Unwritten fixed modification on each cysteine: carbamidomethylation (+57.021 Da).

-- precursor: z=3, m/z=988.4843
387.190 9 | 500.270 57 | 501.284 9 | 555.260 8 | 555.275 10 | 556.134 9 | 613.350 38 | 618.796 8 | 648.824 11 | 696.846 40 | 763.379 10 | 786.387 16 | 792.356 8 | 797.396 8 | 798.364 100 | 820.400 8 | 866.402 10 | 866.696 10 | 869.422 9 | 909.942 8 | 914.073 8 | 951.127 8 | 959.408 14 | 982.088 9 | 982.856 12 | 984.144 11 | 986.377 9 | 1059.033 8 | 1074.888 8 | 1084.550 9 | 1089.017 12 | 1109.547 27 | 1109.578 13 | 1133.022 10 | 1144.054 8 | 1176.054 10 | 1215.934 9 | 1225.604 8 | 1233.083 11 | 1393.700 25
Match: TDALVISAQNDVENTPWPTIPFDYEK, tentative
Fragment matches: {"500.270": "b5", "555.275": "y9^2", "613.350": "b6", "696.846": "y11^2", "798.364": "y6", "909.942": "y15-17^2", "1109.547": "y9", "1176.054": "y20^2"}

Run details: The sample was obtained from Candidatus Lokiarchaeum ossiferum. The protease here was trypsin. Data acquired on timsTOF HT.